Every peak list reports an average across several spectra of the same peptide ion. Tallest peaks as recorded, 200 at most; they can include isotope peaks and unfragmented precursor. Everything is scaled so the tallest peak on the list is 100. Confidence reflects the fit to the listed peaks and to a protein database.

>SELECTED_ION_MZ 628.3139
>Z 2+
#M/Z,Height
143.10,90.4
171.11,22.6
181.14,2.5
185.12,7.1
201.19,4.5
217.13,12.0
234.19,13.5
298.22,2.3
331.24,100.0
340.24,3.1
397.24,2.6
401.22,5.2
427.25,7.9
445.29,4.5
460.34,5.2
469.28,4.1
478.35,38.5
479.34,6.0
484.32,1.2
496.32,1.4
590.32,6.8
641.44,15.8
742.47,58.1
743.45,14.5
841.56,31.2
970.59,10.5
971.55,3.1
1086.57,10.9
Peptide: GIDEVTYFPSK
Estimated probability: 0.99
Alternative assignments: -
Chemical formula: C58H86N12O19
Explained intensity: 88%
Stretches of unproven order: G1-I2, S10-K11
Fragment ions: 331.24 y3, 143.10 a2, 742.47 y6, 478.35 y4, 841.56 y7, 171.11 b2, 641.44 y5, 743.45 y6+i, 234.19 y2, 217.13 y2-NH3, 970.59 y8, 479.34 y4+i, 460.34 y4-H2O, 971.55 y8+i, 397.24 b4-H2O, 496.32 b5-H2O

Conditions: The sample was obtained from Zea mays. The method of fragmentation was HCD. Fragments were measured at unit resolution, so match them within 0.5 m/z.